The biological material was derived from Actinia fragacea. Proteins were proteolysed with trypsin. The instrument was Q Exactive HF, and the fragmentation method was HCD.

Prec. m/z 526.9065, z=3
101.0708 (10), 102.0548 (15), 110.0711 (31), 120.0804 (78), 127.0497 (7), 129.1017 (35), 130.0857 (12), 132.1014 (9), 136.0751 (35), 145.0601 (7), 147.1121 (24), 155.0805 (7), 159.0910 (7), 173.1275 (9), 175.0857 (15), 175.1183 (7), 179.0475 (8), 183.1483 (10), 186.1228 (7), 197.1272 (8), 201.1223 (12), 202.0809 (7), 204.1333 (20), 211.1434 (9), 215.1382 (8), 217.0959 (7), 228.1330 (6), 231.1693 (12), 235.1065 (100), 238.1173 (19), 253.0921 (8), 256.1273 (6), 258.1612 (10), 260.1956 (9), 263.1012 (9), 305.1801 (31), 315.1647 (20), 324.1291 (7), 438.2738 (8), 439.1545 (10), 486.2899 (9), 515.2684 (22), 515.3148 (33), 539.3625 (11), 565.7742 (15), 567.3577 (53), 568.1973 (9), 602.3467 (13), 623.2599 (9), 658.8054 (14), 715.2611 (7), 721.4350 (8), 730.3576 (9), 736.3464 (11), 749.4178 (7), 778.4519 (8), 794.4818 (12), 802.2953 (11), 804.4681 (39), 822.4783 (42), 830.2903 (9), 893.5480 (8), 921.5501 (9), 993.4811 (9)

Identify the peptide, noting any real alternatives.
1) DFGEHDEFSPLTGK	0.99

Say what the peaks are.
235.1065 a2, 120.0804 Imm-F, 129.1017 y1-H2O, 515.3148 y5, 110.0711 Imm-H, 305.1801 y3, 147.1121 y1, 204.1333 y2, 102.0548 Imm-E, 565.7742 y10++, 658.8054 y12++, 602.3467 y6, 201.1223 y4-NH3++, 130.0857 y1-NH3, 802.2953 a7, 258.1612 y5++, 439.1545 int. GEHD, 183.1483 int. PL-CO, 830.2903 b7, 263.1012 b2, 211.1434 int. PL, 993.4811 y9, 253.0921 int. HD, 215.1382 int. LT, 197.1272 int. LT-H2O, 186.1228 y2-H2O, 749.4178 y7, 324.1291 int. GEH